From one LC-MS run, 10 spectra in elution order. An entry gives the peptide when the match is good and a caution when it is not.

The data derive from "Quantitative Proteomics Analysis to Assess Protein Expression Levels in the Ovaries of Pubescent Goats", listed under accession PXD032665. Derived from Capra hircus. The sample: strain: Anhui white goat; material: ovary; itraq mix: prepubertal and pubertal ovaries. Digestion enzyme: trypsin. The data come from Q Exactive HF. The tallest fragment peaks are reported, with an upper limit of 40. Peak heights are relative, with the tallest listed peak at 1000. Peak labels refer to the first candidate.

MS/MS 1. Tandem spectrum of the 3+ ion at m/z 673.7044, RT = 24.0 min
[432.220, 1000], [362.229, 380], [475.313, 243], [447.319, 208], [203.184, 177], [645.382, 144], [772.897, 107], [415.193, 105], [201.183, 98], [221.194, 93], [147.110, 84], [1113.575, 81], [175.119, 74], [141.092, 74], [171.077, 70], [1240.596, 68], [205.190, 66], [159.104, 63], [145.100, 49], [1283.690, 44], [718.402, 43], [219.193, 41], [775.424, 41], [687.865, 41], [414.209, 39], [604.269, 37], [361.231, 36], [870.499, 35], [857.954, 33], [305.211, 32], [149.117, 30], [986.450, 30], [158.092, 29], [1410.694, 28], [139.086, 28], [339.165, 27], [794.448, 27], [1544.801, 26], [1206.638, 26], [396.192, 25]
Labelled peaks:
y4: 432.220
b1: 362.229
b2: 475.313
a2: 447.319
b4: 645.382
y13++: 772.897
y4-NH3: 415.193
y1: 175.119
int(P[+15.9949]G): 171.077
int(P[+15.9949]K[+304.2054]GD): 718.402
y11++: 687.865
y4-H2O: 414.209
y6: 604.269
b7: 870.499
intact tag: 305.211
y1-NH3: 158.092
int(P[+15.9949]GPA): 339.165
b11++: 794.448
y13: 1544.801
y9: 1206.638
Hits:
* [+304.2054]-GLP[+15.9949]GPAGP[+15.9949]K[+304.2054]GDP[+15.9949]GSR: 75%

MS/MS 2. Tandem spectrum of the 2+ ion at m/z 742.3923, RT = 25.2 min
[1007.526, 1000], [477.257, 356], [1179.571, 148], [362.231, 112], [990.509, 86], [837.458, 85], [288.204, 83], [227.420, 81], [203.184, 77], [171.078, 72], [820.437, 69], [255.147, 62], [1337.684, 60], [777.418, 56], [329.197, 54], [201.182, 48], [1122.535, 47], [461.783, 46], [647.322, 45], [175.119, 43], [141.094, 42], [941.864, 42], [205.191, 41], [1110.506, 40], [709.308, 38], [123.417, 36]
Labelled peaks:
y10: 1007.526
b2: 477.257
b1: 362.231
y10-NH3: 990.509
y8: 837.458
y8-NH3: 820.437
y2-NH3: 255.147
y3: 329.197
y11: 1122.535
b4: 647.322
y1: 175.119
Hits:
* [+304.2054]-GDP[+15.9949]GPP[+15.9949]GLQGPR: 35%

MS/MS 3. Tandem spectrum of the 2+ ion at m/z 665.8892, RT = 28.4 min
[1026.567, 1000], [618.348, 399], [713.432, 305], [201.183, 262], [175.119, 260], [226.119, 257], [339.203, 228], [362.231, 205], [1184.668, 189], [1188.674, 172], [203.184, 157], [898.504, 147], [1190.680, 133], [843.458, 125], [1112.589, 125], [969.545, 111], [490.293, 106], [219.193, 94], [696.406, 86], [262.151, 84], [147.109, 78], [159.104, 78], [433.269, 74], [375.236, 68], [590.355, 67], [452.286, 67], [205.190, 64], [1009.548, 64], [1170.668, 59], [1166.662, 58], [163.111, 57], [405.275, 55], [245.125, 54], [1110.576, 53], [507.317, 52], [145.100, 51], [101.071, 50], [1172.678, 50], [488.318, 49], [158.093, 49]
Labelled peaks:
b4: 618.348
y6: 713.432
y1: 175.119
int(PQL): 339.203
b1: 362.231
y8: 898.504
b6: 843.458
y9: 969.545
b3: 490.293
y6-NH3: 696.406
y2: 262.151
b2: 433.269
y3: 375.236
a4: 590.355
int(PQLI): 452.286
a2: 405.275
y2-NH3: 245.125
imm. Q: 101.071
y4: 488.318
y1-NH3: 158.093
Hits:
* [+304.2054]-GAGQPQLISR: 99%
Theoretical neutral mass: 1329.7672 Da | Explained intensity: 46%

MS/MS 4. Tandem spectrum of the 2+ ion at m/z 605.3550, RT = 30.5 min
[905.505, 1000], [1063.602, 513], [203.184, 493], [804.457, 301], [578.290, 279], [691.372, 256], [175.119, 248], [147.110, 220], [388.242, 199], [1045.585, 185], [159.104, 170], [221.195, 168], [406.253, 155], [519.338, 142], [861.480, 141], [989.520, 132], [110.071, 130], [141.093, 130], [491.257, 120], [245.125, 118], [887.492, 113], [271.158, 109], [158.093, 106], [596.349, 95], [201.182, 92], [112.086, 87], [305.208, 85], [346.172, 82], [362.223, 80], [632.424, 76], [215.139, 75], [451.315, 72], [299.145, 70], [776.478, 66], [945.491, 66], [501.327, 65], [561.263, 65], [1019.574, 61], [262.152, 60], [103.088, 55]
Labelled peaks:
y8: 804.457
y6: 578.290
y7: 691.372
y1: 175.119
b1: 406.253
b2: 519.338
y5: 491.257
y2-NH3: 245.125
y1-NH3: 158.093
prec-H2O++: 596.349
imm. R-NH3: 112.086
y3-NH3: 346.172
b3: 632.424
b5: 776.478
b2-H2O: 501.327
y6-NH3: 561.263
y2: 262.152
Hits:
* [+304.2054]-TLISGATSR: 75%

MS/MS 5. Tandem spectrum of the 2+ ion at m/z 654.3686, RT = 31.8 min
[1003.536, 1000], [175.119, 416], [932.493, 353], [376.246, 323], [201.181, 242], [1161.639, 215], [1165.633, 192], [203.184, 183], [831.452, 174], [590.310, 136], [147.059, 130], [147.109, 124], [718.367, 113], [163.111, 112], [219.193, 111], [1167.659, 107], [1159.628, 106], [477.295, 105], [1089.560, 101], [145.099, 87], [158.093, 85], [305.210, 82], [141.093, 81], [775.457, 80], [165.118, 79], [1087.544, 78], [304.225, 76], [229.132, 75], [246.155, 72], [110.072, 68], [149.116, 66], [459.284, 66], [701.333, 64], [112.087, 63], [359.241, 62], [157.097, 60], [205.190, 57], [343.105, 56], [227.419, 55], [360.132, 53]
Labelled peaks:
y1: 175.119
y8: 932.493
b1: 376.246
y7: 831.452
y5: 590.310
y6: 718.367
b2: 477.295
y1-NH3: 158.093
intact tag: 305.210
b5: 775.457
y2-NH3: 229.132
y2: 246.155
b2-H2O: 459.284
y6-NH3: 701.333
imm. R-NH3: 112.087
y3: 359.241
int(QGC[+71.0371]): 360.132
Hits:
* [+304.2054]-ATLQGC[+71.0371]LAR: 90%
Theoretical neutral mass: 1306.7334 Da | Explained intensity: 41%

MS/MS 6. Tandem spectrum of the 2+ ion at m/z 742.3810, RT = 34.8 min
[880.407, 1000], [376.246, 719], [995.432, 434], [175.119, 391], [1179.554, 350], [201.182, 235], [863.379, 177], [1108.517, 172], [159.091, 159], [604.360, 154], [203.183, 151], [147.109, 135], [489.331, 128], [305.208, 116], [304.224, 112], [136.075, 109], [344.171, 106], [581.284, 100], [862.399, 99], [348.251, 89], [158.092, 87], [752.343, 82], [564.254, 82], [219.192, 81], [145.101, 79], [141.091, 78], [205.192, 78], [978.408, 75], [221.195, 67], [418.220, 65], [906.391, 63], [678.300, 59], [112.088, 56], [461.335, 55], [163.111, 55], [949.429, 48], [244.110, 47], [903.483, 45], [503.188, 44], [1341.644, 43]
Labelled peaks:
y7: 880.407
b1: 376.246
y8: 995.432
y1: 175.119
y7-NH3: 863.379
y9: 1108.517
imm. W: 159.091
b3: 604.360
b2: 489.331
imm. Y: 136.075
y2-NH3: 344.171
y4: 581.284
a1: 348.251
y1-NH3: 158.092
y6: 752.343
y4-NH3: 564.254
y8-NH3: 978.408
y3: 418.220
y5-NH3: 678.300
imm. R-NH3: 112.088
a2: 461.335
int(GW): 244.110
b6: 903.483
Hits:
* [+304.2054]-AIN[+0.9840]QGNYGWR: 99%
Theoretical neutral mass: 1482.7522 Da | Explained intensity: 71%

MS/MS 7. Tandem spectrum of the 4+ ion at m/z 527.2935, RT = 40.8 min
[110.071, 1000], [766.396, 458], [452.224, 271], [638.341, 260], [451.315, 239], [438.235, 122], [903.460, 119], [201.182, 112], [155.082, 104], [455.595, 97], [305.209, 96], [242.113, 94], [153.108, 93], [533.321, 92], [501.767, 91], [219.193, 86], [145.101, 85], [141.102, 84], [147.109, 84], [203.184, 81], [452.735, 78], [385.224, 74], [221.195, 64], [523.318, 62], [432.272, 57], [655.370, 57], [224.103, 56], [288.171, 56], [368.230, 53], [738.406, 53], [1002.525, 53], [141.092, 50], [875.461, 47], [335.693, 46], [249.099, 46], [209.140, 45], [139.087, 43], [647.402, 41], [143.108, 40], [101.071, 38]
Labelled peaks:
imm. H: 110.071
b4: 766.396
b3: 638.341
y1: 451.315
b5: 903.460
int(PG): 155.082
intact tag: 305.209
int(PGS): 242.113
b6++: 501.767
b2: 523.318
y5++: 432.272
int(PGS-H2O): 224.103
a4: 738.406
b6: 1002.525
a5: 875.461
imm. Q: 101.071
Hits:
* [+304.2054]-FADQHVPGSPFS[-18.0106]VK[+304.2054]: 60%
* [+304.2054]-FADQHVPGS[-18.0106]PFSVK[+304.2054]: 25%
Positional isomers that this scan does not fully resolve.

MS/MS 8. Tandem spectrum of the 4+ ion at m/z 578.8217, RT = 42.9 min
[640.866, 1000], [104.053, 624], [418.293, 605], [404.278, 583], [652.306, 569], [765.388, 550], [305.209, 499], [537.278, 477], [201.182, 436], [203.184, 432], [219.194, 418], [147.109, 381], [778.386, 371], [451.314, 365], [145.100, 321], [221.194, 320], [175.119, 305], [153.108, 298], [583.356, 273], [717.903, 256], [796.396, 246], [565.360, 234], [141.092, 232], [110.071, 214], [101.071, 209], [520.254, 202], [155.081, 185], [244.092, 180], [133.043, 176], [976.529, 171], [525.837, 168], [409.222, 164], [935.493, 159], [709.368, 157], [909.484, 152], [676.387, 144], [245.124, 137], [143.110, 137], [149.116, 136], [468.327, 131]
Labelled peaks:
b6++: 640.866
b1: 404.278
y5: 652.306
y6: 765.388
y4: 537.278
int(K[+304.2054]DDD): 778.386
y1: 175.119
b5++: 583.356
b8++: 717.903
imm. Q: 101.071
y4-NH3: 520.254
b4++: 525.837
y3: 409.222
y8: 935.493
y2-NH3: 245.124
b3++: 468.327
Hits:
* [+304.2054]-VVK[+304.2054]DDDPGILDQFSR: 99%
Theoretical neutral mass: 2311.2633 Da | Explained intensity: 44%

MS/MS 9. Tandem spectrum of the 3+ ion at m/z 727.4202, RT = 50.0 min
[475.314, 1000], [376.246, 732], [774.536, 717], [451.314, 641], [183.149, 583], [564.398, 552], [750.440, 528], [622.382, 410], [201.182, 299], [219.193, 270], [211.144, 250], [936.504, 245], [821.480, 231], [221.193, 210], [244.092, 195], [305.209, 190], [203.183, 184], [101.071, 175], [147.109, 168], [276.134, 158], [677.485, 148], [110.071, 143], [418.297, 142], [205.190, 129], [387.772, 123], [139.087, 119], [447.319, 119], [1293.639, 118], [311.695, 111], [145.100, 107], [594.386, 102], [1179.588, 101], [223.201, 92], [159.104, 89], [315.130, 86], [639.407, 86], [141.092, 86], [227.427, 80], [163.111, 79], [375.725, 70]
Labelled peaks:
b2: 475.314
b1: 376.246
y4: 774.536
y1: 451.314
int(LP-CO): 183.149
y2: 564.398
b4: 750.440
b3: 622.382
int(LP): 211.144
b6: 936.504
b5: 821.480
int(N[+0.9840]Q): 244.092
intact tag: 305.209
imm. Q: 101.071
int(FQ): 276.134
y3: 677.485
y4++: 387.772
a2: 447.319
b9: 1293.639
a3: 594.386
b8: 1179.588
int(QAN[+0.9840]): 315.130
Hits:
* [+304.2054]-AVFQAN[+0.9840]QDNLPILK[+304.2054]: 99%
Theoretical neutral mass: 2179.2462 Da | Explained intensity: 75%

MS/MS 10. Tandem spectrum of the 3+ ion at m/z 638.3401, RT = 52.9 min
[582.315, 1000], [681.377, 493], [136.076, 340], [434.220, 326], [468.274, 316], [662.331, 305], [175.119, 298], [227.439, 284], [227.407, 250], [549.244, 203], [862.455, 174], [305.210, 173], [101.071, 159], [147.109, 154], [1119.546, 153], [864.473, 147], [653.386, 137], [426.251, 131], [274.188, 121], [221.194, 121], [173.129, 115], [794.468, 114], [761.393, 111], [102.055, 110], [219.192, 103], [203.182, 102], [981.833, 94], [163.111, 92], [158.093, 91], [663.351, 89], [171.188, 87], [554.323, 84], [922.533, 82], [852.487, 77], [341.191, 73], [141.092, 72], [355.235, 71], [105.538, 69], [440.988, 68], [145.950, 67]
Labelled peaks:
b2: 582.315
b3: 681.377
imm. Y: 136.076
y3: 434.220
b1: 468.274
y5: 662.331
y1: 175.119
y4: 549.244
y7: 862.455
intact tag: 305.210
imm. Q: 101.071
y10: 1119.546
a3: 653.386
b4: 794.468
y6: 761.393
imm. E: 102.055
y1-NH3: 158.093
a2: 554.323
b6: 922.533
Hits:
* [+304.2054]-YNVLGAETVLN[+0.9840]QMR: 98%
Theoretical neutral mass: 1912.0031 Da | Explained intensity: 66%